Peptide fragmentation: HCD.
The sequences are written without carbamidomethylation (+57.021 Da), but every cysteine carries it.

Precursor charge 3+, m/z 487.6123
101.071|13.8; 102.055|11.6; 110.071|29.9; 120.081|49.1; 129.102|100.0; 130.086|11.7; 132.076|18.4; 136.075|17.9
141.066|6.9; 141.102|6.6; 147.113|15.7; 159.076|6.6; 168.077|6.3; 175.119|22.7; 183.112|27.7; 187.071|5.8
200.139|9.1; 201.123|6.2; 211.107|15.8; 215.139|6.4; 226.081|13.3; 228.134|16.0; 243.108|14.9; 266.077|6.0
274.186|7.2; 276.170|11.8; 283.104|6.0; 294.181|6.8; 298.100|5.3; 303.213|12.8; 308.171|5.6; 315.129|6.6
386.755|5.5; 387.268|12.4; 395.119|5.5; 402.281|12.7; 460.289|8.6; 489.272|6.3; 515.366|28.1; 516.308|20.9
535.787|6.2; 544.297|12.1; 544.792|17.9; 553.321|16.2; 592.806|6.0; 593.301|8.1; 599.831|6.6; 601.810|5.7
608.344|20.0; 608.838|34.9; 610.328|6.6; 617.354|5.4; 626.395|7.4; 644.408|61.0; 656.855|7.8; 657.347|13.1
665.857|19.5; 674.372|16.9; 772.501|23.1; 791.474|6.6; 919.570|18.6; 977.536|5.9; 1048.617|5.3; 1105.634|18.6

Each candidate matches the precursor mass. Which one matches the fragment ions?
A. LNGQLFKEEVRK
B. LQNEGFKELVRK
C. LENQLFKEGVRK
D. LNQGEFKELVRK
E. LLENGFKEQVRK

LNQGEFKELVRK, candidate D. Ion matches (b and y): 7 for A, 12 for B, 4 for C, 15 for D and 4 for E.

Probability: 0.99
Annotated peaks:
  147.113 y1
  303.213 y2
  402.281 y3
  515.366 y4
  644.408 y5
  772.501 y6
  386.755 y6++
  919.570 y7
  460.289 y7++
  1048.617 y8
  1105.634 y9
  553.321 y9++
  617.354 y10++
  674.372 y11++
  228.134 b2
  129.102 y1-H2O
  130.086 y1-NH3
  626.395 y5-H2O
  608.344 y10-H2O++
  608.838 y10-NH3++
  665.857 y11-NH3++
  211.107 b2-NH3
  200.139 a2
  159.076 int(GE-CO)
  187.071 int(GE)
  243.108 int(NQ)
  276.170 int(FK)
  315.129 int(QGE)
  101.071 immonium Q
  102.055 immonium E
  120.081 immonium F